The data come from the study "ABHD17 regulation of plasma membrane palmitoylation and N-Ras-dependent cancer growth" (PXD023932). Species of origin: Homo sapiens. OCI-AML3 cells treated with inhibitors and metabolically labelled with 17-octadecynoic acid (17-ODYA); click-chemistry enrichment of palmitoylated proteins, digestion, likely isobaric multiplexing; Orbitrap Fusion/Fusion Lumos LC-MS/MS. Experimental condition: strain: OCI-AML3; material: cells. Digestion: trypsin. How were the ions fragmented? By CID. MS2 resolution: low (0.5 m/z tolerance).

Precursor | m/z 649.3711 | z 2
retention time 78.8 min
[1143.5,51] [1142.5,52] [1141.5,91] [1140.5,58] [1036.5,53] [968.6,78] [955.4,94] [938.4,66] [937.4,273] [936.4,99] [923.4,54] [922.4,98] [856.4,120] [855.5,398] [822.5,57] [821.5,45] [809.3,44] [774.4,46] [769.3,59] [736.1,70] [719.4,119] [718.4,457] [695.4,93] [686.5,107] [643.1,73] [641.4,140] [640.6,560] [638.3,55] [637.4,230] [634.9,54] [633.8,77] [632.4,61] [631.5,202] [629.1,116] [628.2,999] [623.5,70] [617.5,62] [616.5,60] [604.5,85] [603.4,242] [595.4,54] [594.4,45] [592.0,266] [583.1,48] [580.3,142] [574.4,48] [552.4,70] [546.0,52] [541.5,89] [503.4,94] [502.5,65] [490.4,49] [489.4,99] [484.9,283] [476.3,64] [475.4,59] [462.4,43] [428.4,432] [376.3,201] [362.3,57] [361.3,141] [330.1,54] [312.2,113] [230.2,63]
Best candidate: DTILHDNLK[TMT6plex]
Match confidence: 99%
Monoisotopic mass: 1296.7241 Da; Precursor error: +2.8 ppm; Share of listed intensity explained: 48%; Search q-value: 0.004; Protein match: Guanine nucleotide-binding protein subunit alpha-13 (GNA13, Q14344); Location: 364-372
Matched peaks:
- b3-H2O, 312.2
- b3, 330.1
- y1, 376.3
- y5^2, 428.4
- y6^2, 484.9
- y2, 489.4
- y7^2, 541.5
- b5, 580.3
- y8^2, 592.0
- y3, 603.4
- y3+i, 604.5
- prec-H2O^2, 640.6
- b6, 695.4
- y4, 718.4
- y4+i, 719.4
- b7, 809.3
- y5, 855.5
- y5+i, 856.4
- b8, 922.4
- b8+i, 923.4
- y6, 968.6